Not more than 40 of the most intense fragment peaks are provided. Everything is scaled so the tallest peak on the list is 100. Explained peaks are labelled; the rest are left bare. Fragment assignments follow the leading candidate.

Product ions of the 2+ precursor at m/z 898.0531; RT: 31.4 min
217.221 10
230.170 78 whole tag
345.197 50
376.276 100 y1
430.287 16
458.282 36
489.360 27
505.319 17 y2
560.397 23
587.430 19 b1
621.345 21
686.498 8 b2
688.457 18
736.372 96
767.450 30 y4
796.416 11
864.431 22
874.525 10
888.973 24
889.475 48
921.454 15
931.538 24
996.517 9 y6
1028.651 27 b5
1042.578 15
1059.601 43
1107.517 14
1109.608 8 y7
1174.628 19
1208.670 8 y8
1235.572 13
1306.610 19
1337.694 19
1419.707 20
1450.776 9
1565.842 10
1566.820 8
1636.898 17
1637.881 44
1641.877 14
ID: [+229.1629]-K[+229.1629]VINDYVEK[+229.1629]
Confidence: secure
Runners-up: none
Modifications: a TMT 6/10/11-plex tag on the N-terminus, a TMT 6/10/11-plex tag on K1 and a TMT 6/10/11-plex tag on K9
Bonds covered: 6 of 8
Observed mass: 1794.092 Da
Order taken from the database: N4-D5, Y6-V7
Looks chimeric with: [+229.1629]-DIYDQGGEQAIK[+229.1629], 2+, precursor 897.99. Ions: b2 = 458.28 | y2 = 489.36 | y3 = 560.40 | b3 = 621.35 | y4 = 688.46 | b4 = 736.37 | b5 = 864.43 | y6 = 874.53 | b6 = 921.45 | y7 = 931.54 | y8 = 1059.60 | b8 = 1107.52 | y9 = 1174.63 | b9 = 1235.57 | b10 = 1306.61 | y10 = 1337.69 | y11 = 1450.78

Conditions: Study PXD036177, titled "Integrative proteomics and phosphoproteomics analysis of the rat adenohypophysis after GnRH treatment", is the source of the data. The biological source of the sample is Rattus norvegicus. Recorded for this sample: material: adenohypophysis; multiplexed conditions: negative control and GnRH (gonadorelin) treated. Enzyme: trypsin. MS2 spectra: HCD, acquired on Q Exactive HF.